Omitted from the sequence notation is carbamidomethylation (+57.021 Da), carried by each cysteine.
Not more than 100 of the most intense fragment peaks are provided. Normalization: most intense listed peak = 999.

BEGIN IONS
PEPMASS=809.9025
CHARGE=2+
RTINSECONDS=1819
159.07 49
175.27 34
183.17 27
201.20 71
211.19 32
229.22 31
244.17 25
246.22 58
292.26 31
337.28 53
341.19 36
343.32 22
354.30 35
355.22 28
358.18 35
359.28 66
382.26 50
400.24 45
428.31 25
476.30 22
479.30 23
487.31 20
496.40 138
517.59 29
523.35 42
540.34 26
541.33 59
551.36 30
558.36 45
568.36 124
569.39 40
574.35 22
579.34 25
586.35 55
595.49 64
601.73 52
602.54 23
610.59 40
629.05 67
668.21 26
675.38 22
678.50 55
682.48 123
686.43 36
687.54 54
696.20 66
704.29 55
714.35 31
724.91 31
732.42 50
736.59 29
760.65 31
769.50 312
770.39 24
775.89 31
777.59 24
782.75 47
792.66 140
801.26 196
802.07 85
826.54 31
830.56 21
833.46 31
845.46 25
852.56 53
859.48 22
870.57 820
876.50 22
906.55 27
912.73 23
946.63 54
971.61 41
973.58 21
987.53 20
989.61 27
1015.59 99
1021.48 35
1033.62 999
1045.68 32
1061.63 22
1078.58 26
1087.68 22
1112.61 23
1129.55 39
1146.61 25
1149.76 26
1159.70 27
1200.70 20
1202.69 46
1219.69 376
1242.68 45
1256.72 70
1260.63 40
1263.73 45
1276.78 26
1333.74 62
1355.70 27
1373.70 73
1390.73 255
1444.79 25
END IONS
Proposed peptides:
* EVGNWYTSSVHIAR (almost certain)
Modifications: none; Matched intensity: 64%; Cleavages seen: 12 of 13; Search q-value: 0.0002; Precursor neutral mass: 1617.790 Da; Order not shown by the fragments: E1-V2
Assignments: y9 at 1033.62; y8 at 870.57; y10 at 1219.69; y7 at 769.50; y12 at 1390.73; p-H2O 2+ at 801.26; y4 at 496.40; b5-H2O at 568.36; y6 at 682.48; y9-H2O at 1015.59; a2 at 201.20; y3 at 359.28; y5 at 595.49; y11 at 1333.74; y2 at 246.22; b5 at 586.35; y8-H2O at 852.56; b4-H2O at 382.26; b6-NH3 at 732.42; W immonium at 159.07; y10-NH3 at 1202.69; b11-H2O at 1242.68; a5 at 558.36; b4 at 400.24; b11 at 1260.63; y1 at 175.27; b2-H2O at 211.19; b7-NH3 at 833.46; b12-H2O at 1355.70; b13 at 1444.79; y7 iso1 at 770.39; y4-NH3 at 479.30

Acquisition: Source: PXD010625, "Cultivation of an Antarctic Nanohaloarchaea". Sample details: run type: fraction series; organism: Candidatus Nanohaloarchaeum antarcticus with Halorubrum lacusprofundi (enrichment co-culture); material: cells (whole cell protein extract); extract: SDS-PAGE gel slice, in-gel trypsin digest; fraction: gel slice 52-95 kDa. Peptides were produced with trypsin as the protease. The spectra were recorded on Orbitrap Fusion Lumos. Fragment masses are of low resolution, good to about 0.5 m/z.